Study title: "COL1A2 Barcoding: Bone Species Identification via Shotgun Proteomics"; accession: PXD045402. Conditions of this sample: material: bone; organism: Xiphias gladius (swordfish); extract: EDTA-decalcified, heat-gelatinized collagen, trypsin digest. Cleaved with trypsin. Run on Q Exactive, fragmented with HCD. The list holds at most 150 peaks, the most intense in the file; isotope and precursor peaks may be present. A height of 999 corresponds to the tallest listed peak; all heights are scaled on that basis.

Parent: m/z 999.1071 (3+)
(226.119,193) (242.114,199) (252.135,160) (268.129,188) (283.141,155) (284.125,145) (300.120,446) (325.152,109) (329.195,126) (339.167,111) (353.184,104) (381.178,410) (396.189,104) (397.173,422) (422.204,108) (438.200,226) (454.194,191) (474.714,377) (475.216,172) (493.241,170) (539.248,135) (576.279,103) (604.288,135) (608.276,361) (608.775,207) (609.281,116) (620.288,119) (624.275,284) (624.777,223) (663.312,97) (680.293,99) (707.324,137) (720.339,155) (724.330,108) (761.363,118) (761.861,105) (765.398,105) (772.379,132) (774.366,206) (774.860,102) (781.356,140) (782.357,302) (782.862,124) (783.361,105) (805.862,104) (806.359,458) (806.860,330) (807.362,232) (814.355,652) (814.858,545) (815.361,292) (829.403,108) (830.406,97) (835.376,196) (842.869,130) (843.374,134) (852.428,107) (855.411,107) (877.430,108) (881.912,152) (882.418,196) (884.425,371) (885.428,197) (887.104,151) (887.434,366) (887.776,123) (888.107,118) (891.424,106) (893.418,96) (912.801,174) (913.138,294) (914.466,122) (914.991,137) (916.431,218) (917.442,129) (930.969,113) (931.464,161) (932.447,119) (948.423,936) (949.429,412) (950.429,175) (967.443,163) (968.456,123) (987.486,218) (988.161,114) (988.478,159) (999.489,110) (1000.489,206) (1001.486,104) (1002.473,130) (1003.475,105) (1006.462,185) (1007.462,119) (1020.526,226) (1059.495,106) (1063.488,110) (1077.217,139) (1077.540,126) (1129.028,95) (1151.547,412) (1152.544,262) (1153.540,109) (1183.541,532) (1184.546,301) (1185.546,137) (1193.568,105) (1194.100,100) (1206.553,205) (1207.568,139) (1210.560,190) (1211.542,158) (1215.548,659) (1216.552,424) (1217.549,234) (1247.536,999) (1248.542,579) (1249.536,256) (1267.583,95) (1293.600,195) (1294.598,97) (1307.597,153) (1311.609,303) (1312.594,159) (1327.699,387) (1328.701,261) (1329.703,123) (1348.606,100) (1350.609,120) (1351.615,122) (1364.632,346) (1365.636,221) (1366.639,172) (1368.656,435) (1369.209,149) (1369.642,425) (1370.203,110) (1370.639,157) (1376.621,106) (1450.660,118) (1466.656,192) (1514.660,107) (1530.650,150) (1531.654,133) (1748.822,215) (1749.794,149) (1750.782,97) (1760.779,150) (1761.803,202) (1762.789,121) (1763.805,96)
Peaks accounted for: 226.119 is internal-GPA | 242.114 is internal-SGP | 252.135 is internal-GPP | 268.129 is b3 | 283.141 is internal-GPQ | 284.125 is internal-PGE | 300.120 is internal-GEP[Oxidation] | 325.152 is b4 | 339.167 is internal-P[Oxidation]GPA | 353.184 is internal-TGPP | 381.178 is internal-PPGE | 396.189 is internal-P[Oxidation]GPAG | 397.173 is internal-PGEP[Oxidation] | 422.204 is b5 | 454.194 is internal-PGEP[Oxidation]G | 474.714 is y10++ | 475.216 is y10++ 13C | 493.241 is b6 | 624.275 is y13++ | 624.777 is y13++ 13C | 680.293 is y14-NH3++ | 724.330 is b9 | 781.356 is b10 | 782.357 is y17-CH4SO++ | 782.862 is y17-CH4SO++ 13C | 783.361 is y17-CH4SO++ 13C2 | 814.355 is y17++ | 814.858 is y17++ 13C | 815.361 is y17++ 13C2 | 842.869 is y18++ | 843.374 is y18++ 13C | 884.425 is y10-CH4SO | 885.428 is y10-CH4SO 13C | 948.423 is y10 | 949.429 is y10 13C | 950.429 is y10 13C2 | 1006.462 is b12 | 1007.462 is b12 13C | 1063.488 is b13 | 1183.541 is y13-CH4SO | 1184.546 is y13-CH4SO 13C | 1185.546 is y13-CH4SO 13C2 | 1210.560 is b14 | 1247.536 is y13 | 1248.542 is y13 13C | 1249.536 is y13 13C2 | 1293.600 is b15-H2O | 1294.598 is b15-H2O 13C | 1311.609 is b15 | 1350.609 is b16-H2O | 1351.615 is b16-NH3 | 1466.656 is y16-CH4SO | 1530.650 is y16 | 1531.654 is y16 13C | 1748.822 is b20
Best hit: GPP[Oxidation]GPAGSSGPQGFTGPPGEP[Oxidation]GEAGASGP[Oxidation]M[Oxidation]GP[Oxidation]R (doubtful)
Measured neutral mass: 2994.299 Da